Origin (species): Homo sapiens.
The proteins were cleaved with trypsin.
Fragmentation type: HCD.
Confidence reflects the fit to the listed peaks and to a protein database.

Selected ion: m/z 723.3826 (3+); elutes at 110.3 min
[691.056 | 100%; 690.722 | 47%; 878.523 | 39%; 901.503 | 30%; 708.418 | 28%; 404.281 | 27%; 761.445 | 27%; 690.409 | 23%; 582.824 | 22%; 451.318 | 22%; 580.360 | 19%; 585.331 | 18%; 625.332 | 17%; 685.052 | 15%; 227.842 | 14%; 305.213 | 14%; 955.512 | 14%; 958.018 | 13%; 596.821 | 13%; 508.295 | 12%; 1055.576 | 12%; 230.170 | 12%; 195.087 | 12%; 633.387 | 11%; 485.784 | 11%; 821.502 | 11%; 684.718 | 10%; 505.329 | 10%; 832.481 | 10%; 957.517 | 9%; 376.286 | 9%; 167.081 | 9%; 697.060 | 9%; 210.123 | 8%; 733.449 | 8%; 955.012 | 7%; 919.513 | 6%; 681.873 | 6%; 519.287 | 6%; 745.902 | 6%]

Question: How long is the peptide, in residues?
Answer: Residue count: 15.

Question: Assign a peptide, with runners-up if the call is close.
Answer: (+304.21)-VTQGAAS(+79.97)PGHGIQEK(+304.21) 99%

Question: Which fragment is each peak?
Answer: [(691.056, "p-H3PO4^3 isotope"), (690.722, "p-H3PO4^3"), (878.523, "y5"), (901.503, "b7-H3PO4"), (708.418, "y3"), (404.281, "b1"), (761.445, "b5"), (690.409, "b4"), (451.318, "y1"), (580.360, "y2"), (585.331, "y8^2"), (625.332, "b11-H3PO4^2"), (305.213, "whole tag"), (596.821, "b10-H3PO4^2"), (508.295, "y6^2"), (1055.576, "b9-H3PO4"), (195.087, "GH internal"), (633.387, "b3"), (821.502, "y4"), (505.329, "b2"), (832.481, "b6"), (376.286, "a1"), (733.449, "a5"), (681.873, "b12-H3PO4^2"), (745.902, "b13-H3PO4^2")]

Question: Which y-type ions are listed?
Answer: y1, y2, y3, y4, y5, y6 and y8.

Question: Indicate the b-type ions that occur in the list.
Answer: b1, b2, b3, b4, b5 and b6.

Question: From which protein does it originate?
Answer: Sp110 nuclear body protein (SP110, Q9HB58), residues 374 to 388.

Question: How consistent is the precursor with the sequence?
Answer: With a calculated m/z of 723.3834, the error comes to -1.1 ppm.